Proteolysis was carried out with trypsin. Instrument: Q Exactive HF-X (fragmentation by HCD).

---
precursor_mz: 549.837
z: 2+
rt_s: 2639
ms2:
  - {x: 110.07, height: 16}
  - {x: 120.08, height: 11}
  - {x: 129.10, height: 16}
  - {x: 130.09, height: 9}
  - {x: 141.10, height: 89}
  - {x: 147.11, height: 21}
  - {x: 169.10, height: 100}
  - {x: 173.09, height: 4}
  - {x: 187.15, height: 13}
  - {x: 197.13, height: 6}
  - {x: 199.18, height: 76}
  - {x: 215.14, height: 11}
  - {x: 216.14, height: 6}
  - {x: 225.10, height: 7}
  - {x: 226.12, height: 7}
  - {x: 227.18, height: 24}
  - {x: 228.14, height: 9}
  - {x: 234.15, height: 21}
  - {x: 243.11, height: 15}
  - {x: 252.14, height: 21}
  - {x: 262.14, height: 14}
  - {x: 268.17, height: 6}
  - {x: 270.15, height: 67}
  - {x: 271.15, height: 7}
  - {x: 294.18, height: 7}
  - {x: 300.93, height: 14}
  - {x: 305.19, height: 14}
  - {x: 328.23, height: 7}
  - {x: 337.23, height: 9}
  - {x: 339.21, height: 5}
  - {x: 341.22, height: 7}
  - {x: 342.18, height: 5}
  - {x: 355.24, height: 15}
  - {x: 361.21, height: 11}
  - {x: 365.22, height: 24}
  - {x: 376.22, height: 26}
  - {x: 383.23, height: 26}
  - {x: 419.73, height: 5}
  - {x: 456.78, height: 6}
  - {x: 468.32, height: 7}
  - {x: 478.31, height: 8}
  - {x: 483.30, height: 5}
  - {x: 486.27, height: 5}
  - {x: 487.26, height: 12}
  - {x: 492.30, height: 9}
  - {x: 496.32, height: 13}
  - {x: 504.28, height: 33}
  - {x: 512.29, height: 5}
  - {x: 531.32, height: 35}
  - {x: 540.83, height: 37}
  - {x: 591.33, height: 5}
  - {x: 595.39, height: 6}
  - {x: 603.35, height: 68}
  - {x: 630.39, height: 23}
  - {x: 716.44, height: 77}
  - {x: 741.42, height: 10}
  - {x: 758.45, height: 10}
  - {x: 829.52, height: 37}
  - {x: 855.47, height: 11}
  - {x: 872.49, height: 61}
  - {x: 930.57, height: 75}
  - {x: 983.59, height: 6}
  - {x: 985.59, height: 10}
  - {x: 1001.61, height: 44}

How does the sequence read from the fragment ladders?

Precursor record: m/z 549.837 | charge 2+ | neutral mass 1097.659 Da.

Stepping through the y ions from the C-terminus, beginning from water plus a proton (19.018):
y1 147.11: +128.09 = K
y2 262.14: +115.03 = D
y3 361.21: +99.07 = V
y5 531.32: +170.11 = tentatively A + V, or G + L/I, order unknown
y6 630.39: +99.07 = V
y7 758.45: +128.06 = Q
y8 872.49: +114.04 = N
y9 985.59: +113.10 = L/I
Intact peptide (MH+) less the final y ion: 113.08 = L/I

b ions read from the N-terminal end; the starting point is a proton (1.007):
b2 227.18: +226.17 = maybe L/I + L/I
b3 341.22: +114.04 = N

So far the sequence reads LLNQV[170.11 Da]VDK, with masses in place of the unread parts. Any L could be I.

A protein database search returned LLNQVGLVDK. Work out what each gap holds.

Gap 170.11 -> GL (170.106)
Total: 1097.644 Da calculated, 1097.659 Da from the precursor.

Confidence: 99%
Peak identities:
129.10 → y1-H2O+
130.09 → y1-NH3+
147.11 → y1+
199.18 → a2+
227.18 → b2+
262.14 → y2+
341.22 → b3+
342.18 → int NQV
361.21 → y3+
531.32 → y5+
540.83 → parent-H2O++
630.39 → y6+
741.42 → y7-NH3+
758.45 → y7+
855.47 → y8-NH3+
872.49 → y8+
985.59 → y9+
Probable co-eluting peptide: PATLLVQAASK, 2+, precursor 549.83. Ions: b2+ 169.10, y2+ 234.15, b3+ 270.15, y3+ 305.19, y4+ 376.22, b4+ 383.23, y5+ 504.28, b6+ 595.39, y6+ 603.35, y7+ 716.44, y8+ 829.52, y9+ 930.57, y10+ 1001.61